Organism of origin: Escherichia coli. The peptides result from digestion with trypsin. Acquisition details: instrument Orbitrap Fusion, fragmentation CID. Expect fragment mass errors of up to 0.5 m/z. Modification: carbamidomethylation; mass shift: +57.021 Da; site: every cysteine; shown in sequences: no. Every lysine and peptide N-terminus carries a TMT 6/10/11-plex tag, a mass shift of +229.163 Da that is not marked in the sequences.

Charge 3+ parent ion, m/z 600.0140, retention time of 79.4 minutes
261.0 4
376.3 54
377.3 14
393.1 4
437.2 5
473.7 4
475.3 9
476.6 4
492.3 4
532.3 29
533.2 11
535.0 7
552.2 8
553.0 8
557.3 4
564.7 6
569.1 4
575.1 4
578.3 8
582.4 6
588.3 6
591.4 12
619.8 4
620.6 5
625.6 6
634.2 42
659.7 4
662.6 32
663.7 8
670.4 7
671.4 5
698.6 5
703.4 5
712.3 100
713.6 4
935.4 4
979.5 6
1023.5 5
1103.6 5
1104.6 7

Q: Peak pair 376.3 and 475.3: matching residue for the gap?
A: Peak-to-peak difference 99.0; matches valine (V), residue mass 99.1.

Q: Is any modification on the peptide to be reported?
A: No modification to report.

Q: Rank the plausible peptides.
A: DIVIFNDGYGVK (prob. 0.99)

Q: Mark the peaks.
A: 376.3 [y1]; 377.3 [y1 iso1]; 475.3 [y2]; 532.3 [y3]; 533.2 [y3 iso1]; 552.2 [b8^2]; 557.3 [b3]; 564.7 [y8^2]; 634.2 [b9^2]; 662.6 [b10^2]; 670.4 [b4]; 712.3 [b11^2]; 1103.6 [b8]

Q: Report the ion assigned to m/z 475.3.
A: The peak at m/z 475.3 comes from y2, that is, the last 2 residues (VK), charge 1+.

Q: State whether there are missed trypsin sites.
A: There are none.